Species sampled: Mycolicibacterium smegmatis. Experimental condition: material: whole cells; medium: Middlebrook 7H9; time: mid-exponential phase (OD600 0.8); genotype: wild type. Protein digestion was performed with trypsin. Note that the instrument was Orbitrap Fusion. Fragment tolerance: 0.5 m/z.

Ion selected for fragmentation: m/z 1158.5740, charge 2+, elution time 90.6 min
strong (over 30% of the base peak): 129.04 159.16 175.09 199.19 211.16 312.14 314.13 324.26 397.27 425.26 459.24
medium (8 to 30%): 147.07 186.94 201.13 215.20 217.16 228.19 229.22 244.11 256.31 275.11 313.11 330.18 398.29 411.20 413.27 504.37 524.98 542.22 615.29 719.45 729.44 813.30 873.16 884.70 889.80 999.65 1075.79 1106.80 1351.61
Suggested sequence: TPLIISGPADGASHWYQEFAR
Confidence: 90%
Mods: none | Elemental formula: C106H154N28O31 | Theoretical neutral mass: 2315.1335 Da | Mass error: -0.0 ppm | Explained intensity: 39% | Bonds covered: 8 of 20 | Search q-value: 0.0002 | Species: Mycolicibacterium smegmatis
Ion assignments:
  312.14 b3
  425.26 b4
  175.09 y1
  397.27 a4
  199.19 b2
  159.16 Imm-W
  228.19 y2-18
  889.80 y16^2
  1351.61 y11
  813.30 y6
  999.65 y7